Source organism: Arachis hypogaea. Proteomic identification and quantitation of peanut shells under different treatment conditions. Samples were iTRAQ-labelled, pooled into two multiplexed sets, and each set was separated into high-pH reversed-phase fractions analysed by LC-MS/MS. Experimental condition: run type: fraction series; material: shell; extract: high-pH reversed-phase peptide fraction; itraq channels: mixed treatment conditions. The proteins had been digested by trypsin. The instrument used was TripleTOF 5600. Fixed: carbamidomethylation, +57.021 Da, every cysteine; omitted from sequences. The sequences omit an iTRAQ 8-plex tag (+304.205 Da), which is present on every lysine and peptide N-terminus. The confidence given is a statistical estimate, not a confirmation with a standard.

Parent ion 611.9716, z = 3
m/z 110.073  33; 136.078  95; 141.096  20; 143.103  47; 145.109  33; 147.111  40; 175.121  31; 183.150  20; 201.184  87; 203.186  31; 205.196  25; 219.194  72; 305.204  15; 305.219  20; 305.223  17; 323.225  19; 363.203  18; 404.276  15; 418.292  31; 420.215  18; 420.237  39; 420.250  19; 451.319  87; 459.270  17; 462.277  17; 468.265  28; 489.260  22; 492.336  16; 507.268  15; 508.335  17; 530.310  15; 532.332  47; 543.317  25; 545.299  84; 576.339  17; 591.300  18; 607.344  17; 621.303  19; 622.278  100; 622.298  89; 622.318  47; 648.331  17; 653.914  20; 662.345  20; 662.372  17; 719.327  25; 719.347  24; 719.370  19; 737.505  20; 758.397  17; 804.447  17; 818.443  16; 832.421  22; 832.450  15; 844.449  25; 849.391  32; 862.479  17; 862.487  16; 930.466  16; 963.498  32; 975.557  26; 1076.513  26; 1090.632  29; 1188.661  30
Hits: {"DSDPLEDFCK": "99%"}
Explained intensity: 16%
Bonds covered: 7 of 9
Order not fixed by the main ion series: E6-D7, F8-C9
Assignments:
  451.32 y(1)+ +K
  420.24 b(1)+ +D
  507.27 b(2)+ +S
  622.30 b(3)+ +D
  719.35 b(4)+ +P
  832.45 b(5)+ +L
  1076.51 b(7)+ +ED
  489.26 b(2)-H2O+